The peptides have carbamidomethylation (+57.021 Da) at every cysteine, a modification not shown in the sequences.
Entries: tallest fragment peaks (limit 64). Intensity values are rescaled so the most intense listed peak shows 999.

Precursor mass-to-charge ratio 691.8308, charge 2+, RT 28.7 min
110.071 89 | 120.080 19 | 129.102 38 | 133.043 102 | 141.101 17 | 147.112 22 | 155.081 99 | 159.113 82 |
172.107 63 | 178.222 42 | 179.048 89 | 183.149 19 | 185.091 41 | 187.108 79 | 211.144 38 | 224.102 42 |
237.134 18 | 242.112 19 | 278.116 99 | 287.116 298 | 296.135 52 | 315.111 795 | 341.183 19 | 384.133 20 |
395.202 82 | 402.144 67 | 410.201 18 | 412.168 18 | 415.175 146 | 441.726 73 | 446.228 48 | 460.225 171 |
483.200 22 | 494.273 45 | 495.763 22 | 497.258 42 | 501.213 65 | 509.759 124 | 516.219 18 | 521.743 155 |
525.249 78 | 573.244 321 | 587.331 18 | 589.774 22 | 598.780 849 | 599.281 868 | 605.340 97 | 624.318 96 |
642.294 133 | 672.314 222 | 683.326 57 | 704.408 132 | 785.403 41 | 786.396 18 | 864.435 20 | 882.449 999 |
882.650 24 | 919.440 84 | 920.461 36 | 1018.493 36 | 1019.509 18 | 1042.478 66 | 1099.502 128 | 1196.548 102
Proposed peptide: VSPGCPIVGTHVC (99%)
Modifications: only the fixed ones | Molecular formula: C58H95N17O18S2 | Theoretical neutral mass: 1381.6482 Da | Backbone bonds with an ion: 12 of 12 | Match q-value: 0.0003 | Neutral mass: 1381.647 Da
Peak annotations:
110.071 immonium H
133.043 immonium C(cam)
155.081 int. PG
159.113 a2+
179.048 y1+
183.149 int. PI-CO
185.091 int. SP
187.108 b2+
211.144 int. PI
224.102 int. SPG-H2O
237.134 int. HV
242.112 int. SPG
278.116 y2+
296.135 int. GTH
315.111 int. PGC
341.183 b4+
395.202 int. VGTH
402.144 int. SPGC
412.168 int. PGCP
415.175 y3+
441.726 y8++
483.200 b5-H2O+
501.213 b5+
516.219 y4+
521.743 y9++
525.249 int. PGCPI
573.244 y5+
589.774 y11-H2O++
598.780 y11++
599.281 y11++ M+1
605.340 int. PIVGTH
624.318 int. PGCPIV
642.294 y12++
672.314 y6+
683.326 prec-NH3++
785.403 y7+
786.396 y7+ M+1
864.435 y8-H2O+
882.449 y8+
1042.478 y9+
1099.502 y10+
1196.548 y11+

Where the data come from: Sample conditions: run type: standard; material: synthetic tryptic peptide pool. Fragmentation: HCD; instrument: Orbitrap Fusion ETD. Origin: chemical peptide synthesis.